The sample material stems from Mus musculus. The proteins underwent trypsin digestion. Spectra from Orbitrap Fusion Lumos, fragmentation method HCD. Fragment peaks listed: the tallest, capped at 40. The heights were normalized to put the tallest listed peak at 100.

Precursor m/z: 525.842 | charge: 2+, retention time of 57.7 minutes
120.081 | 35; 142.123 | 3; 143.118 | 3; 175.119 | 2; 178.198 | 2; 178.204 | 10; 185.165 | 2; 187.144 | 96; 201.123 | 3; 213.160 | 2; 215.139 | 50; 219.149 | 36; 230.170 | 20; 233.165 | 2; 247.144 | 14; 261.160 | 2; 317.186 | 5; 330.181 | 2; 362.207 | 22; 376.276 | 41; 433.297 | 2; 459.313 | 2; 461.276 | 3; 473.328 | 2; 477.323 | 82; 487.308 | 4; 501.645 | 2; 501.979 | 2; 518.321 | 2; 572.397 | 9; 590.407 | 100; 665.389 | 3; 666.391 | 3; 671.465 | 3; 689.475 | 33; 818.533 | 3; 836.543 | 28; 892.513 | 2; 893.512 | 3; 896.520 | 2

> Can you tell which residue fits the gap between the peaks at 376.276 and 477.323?
For a gap of 101.047, the match is threonine (T), with residue mass 101.048.

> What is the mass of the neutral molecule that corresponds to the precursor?
(m/z − 1.00728) × 2 = 1049.669 Da.

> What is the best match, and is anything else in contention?
TIFVLTK[TMT6plex]
Reliability: secure

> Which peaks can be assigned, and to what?
376.276 = y1, 477.323 = y2, 590.407 = y3, 689.475 = y4, 836.543 = y5, 215.139 = b2, 362.207 = b3, 461.276 = b4, 459.313 = y2-H2O, 572.397 = y3-H2O, 671.465 = y4-H2O, 818.533 = y5-H2O, 187.144 = a2, 185.165 = internal-VL-CO, 213.160 = internal-VL, 219.149 = internal-FV-CO, 233.165 = internal-IF-CO, 247.144 = internal-FV, 261.160 = internal-IF, 120.081 = imm(F), 230.170 = tag ion